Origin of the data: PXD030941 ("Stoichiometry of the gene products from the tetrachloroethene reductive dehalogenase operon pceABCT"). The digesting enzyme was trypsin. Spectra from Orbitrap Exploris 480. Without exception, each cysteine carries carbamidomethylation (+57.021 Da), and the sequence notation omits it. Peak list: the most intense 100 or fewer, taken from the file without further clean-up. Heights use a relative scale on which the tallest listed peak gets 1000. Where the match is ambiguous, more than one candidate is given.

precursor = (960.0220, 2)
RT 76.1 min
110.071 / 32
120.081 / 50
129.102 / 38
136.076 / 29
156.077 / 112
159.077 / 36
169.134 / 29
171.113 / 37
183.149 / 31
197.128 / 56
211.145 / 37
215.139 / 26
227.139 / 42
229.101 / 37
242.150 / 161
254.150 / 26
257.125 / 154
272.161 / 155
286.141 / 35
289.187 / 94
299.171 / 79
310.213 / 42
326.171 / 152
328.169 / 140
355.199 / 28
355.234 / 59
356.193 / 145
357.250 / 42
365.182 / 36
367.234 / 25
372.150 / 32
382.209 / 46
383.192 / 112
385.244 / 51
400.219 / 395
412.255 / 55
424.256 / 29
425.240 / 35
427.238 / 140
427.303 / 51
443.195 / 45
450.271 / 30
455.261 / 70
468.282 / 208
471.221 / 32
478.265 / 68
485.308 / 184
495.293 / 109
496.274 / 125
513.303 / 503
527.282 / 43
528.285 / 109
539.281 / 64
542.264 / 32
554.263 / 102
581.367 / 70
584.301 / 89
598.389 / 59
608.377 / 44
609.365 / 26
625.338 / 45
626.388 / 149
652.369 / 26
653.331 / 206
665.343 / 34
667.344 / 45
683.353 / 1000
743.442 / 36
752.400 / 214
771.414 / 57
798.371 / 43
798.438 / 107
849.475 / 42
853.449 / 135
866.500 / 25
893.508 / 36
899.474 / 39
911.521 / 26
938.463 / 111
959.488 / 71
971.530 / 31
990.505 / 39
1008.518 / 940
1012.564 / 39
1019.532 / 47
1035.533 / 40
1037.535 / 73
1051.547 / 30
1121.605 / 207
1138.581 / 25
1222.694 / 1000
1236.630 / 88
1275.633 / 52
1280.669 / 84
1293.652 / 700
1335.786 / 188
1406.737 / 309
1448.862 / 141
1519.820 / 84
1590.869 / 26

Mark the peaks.
156.077 y1 +H, 257.125 y2 +T, 356.193 y3 +V, 455.261 y4 +V, 683.353 y6 +PM, 1008.518 y9 +PLD, 1121.605 y10 +I, 1236.630 y11 +D, 1293.652 y12 +G, 1406.737 y13 +I, 1519.820 y14 +L, 159.077 b2 +TG, 272.161 b3 +L, 400.219 b4 +Q, 513.303 b5 +L, 626.388 b6 +I, 798.438 b8 +GD, 911.521 b9 +I, 665.343 y6-H2O, 990.505 y9-H2O, 1275.633 y12-H2O, 254.150 b3-H2O, 382.209 b4-H2O, 383.192 b4-NH3, 495.293 b5-H2O, 496.274 b5-NH3, 608.377 b6-H2O, 609.365 b6-NH3, 893.508 b9-H2O, 485.308 a5, 598.389 a6, 171.113 int GL, 183.149 int IP-CO, 211.145 int IP, 229.101 int PM, 242.150 int LQ, 286.141 int IGD, 299.171 int GLQ, 326.171 int DIP, 328.169 int PMV, 355.234 int LQL, 412.255 int GLQL, 427.238 int PMVV, 443.195 int DPMV, 528.285 int PMVVT, 554.263 int PLDPM, 653.331 int PLDPMV, 110.071 imm. H

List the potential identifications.
TGLQLIGDIPLDPMVVTH [99%]

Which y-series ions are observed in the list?
y1, y2, y3, y4, y6, y9, y10, y11, y12, y13 and y14.

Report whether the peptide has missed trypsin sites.
Count: 0.

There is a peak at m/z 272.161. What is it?
The signal at m/z 272.161 corresponds to b3, namely the first 3 residues (TGL), charge 1+.

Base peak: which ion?
Peak m/z 683.353 -> y6: the last 6 residues (PMVVTH), charge 1+.